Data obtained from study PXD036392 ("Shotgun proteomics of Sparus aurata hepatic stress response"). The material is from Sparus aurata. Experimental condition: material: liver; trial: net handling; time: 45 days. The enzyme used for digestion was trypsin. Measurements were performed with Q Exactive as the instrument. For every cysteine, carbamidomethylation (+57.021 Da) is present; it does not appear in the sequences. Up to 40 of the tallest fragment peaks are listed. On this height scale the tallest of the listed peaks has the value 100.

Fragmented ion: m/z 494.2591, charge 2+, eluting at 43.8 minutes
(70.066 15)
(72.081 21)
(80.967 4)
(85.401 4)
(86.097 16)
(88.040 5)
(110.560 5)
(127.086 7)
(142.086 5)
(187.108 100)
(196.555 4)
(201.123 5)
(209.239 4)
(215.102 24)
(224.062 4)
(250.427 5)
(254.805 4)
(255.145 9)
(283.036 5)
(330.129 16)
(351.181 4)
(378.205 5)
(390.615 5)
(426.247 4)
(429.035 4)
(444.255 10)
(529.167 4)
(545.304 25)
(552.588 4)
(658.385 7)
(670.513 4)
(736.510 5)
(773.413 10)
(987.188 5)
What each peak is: 444.26 -> y4 | 545.30 -> y5 +T | 658.39 -> y6 +L | 773.41 -> y7 +D | 215.10 -> b2 +DV | 330.13 -> b3 +D | 255.15 -> y2-NH3 | 426.25 -> y4-H2O | 378.21 -> y7-H2O++ | 88.04 -> a1 | 187.11 -> a2 | 70.07 -> imm(P) | 72.08 -> imm(V) | 86.10 -> imm(L/I)
Proposed peptide: DVDLTATPR
ID confidence: confident, 99%
Alternative assignments: nothing close
PTMs: none
Chemical formula: C41H70N12O16
Calculated mass: 986.5033 Da
Precursor error: +0.4 ppm
Protein match: Hemopexin (hpxb, A0A671UBA2)
Location: 366-374
Protein's organism: Sparus aurata
Observed mass: 986.504 Da
Order not shown by the fragments: D1-V2, A6-R9